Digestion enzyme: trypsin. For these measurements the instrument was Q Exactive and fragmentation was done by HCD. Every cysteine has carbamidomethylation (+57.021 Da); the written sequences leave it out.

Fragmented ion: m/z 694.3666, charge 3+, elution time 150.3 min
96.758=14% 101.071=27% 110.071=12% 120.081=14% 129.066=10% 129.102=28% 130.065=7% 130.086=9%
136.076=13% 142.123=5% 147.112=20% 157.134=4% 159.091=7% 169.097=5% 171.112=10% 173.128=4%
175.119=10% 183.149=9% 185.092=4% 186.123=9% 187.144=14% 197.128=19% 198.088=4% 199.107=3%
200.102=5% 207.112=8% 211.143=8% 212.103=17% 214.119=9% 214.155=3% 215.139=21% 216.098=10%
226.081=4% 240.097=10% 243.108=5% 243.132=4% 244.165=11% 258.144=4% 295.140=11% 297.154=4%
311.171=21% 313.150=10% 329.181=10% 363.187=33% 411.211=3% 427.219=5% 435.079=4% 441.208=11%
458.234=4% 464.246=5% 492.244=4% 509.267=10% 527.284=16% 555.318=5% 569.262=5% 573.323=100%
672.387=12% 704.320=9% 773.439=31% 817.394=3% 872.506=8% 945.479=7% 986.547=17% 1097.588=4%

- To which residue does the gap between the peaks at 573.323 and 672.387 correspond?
  Observed 99.064, residue mass 99.068, matched to valine (V).

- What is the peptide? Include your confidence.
  1) ITNPTPSQQQNVTVPISEK	secure

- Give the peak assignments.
    101.071 imm. Q
  129.102 y1-H2O
  130.086 y1-NH3
  147.112 y1
  171.112 int(PT-CO)
  183.149 int(PI-CO)
  185.092 int(PS)
  186.123 int(NV-CO)
  187.144 a2
  197.128 b2-H2O
  198.088 int(TN-H2O)
  199.107 int(PT)
  211.143 int(PI)
  212.103 int(NP)
  214.119 int(NV)
  215.139 b2
  216.098 int(TN)
  243.108 int(QN)
  258.144 y2-H2O
  295.140 int(TNP-H2O)
  311.171 b3-H2O
  313.150 int(TNP)
  329.181 b3
  363.187 y3
  427.219 int(PISE)
  441.208 int(PSQQ)
  509.267 b5-H2O
  527.284 b5
  555.318 y5-H2O
  569.262 int(PSQQQ)
  573.323 y5
  672.387 y6
  773.439 y7
  872.506 y8
  986.547 y9
  1097.588 y10-NH3

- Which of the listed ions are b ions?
  b2, b3 and b5.

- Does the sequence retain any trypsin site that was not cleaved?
  Count: 0.

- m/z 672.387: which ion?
  Ion y6 is the peak at m/z 672.387: the last 6 residues (VPISEK), charge 1+.

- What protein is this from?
  ACB domain-containing protein (TRIADDRAFT_57022, B3S0E6, Trichoplax adhaerens), residues 264 to 282.